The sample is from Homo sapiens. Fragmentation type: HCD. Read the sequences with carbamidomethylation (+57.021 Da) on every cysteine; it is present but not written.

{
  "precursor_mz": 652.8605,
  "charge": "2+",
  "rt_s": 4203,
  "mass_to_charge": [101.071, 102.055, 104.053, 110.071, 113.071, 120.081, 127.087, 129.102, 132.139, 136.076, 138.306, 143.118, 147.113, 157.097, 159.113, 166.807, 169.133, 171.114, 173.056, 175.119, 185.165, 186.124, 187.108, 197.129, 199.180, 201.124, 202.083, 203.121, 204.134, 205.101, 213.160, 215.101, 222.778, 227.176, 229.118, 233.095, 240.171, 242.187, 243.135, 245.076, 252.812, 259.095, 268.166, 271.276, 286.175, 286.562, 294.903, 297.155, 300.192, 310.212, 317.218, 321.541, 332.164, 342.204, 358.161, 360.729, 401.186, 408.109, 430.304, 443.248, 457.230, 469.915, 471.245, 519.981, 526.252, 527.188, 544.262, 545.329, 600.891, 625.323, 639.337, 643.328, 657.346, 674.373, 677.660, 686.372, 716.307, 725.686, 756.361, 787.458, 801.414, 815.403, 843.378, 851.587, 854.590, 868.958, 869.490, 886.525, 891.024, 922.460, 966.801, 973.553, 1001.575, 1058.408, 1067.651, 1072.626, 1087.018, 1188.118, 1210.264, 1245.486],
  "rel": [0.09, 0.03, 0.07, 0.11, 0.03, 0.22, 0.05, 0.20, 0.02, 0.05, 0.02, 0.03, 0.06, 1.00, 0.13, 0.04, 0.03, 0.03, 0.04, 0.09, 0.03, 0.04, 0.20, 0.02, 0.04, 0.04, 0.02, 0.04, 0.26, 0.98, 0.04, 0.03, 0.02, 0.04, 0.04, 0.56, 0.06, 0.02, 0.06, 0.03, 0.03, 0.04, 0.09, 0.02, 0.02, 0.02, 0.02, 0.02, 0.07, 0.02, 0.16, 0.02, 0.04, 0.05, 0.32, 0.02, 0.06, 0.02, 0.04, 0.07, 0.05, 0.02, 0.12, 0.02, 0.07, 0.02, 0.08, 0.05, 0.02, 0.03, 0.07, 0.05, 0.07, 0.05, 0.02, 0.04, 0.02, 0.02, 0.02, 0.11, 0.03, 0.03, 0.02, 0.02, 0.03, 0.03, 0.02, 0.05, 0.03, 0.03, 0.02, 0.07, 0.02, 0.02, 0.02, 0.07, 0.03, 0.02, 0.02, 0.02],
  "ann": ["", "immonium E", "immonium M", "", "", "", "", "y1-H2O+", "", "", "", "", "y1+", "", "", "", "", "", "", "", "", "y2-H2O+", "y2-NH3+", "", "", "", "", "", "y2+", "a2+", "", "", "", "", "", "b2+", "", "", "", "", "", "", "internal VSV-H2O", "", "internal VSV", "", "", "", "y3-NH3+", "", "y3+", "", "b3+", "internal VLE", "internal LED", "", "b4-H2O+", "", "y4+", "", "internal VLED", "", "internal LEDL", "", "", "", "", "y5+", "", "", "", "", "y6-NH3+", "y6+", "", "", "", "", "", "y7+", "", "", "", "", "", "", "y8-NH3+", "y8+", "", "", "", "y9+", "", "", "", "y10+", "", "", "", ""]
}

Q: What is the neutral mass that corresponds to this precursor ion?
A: 1303.706 Da, i.e. (m/z − 1.00728) × 2.

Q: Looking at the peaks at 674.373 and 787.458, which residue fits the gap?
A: A gap of 113.085 fits leucine or isoleucine (L/I), residue mass 113.084.

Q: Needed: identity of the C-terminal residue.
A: That is lysine (K).

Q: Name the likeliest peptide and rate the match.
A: TMVSVLEDLIGK (confidence 99%)